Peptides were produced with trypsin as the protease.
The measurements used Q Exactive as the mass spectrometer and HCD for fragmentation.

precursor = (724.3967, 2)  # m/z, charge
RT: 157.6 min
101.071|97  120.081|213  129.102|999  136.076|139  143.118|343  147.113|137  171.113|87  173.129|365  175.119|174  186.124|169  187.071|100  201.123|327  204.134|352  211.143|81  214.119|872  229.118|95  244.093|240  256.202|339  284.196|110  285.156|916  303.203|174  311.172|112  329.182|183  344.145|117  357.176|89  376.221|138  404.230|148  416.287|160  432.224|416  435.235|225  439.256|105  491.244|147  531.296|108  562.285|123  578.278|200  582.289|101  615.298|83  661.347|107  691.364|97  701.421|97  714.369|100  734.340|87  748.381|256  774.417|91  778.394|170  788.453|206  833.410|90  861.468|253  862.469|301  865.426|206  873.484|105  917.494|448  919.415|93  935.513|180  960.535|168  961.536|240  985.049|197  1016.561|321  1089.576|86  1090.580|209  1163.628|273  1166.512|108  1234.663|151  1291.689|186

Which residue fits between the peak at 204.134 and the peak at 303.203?
The gap equals 99.069 and corresponds to valine (V), which has a residue mass of 99.068.

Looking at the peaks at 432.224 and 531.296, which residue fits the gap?
Gap: 99.072 | Match: valine (V) | Residue mass: 99.068

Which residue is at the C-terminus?
Lysine, K.

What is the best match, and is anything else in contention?
(+57.02)-VGAFVESGDILVGK
Match confidence: 90%

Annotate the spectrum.
y1 +K: 147.11
y2 +G: 204.13
y3 +V: 303.20
y4 +L: 416.29
y7 +GDI: 701.42
y8 +S: 788.45
y9 +E: 917.49
y10 +V: 1016.56
y11 +F: 1163.63
y12 +A: 1234.66
y13 +G: 1291.69
b2 +(+57.02)-VG: 214.12
b3 +A: 285.16
b4 +F: 432.22
b5 +V: 531.30
b9: 919.42
a1: 129.10
a2: 186.12
a4: 404.23
int. VE-CO: 201.12
int. VE: 229.12
immonium F: 120.08

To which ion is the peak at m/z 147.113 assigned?
m/z 147.113 is due to y1, that is, the last residue (K), charge 1+.

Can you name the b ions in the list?
b2, b3, b4, b5 and b9.

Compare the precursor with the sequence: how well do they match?
The m/z should be 724.3932 in theory, so the error is +4.8 ppm.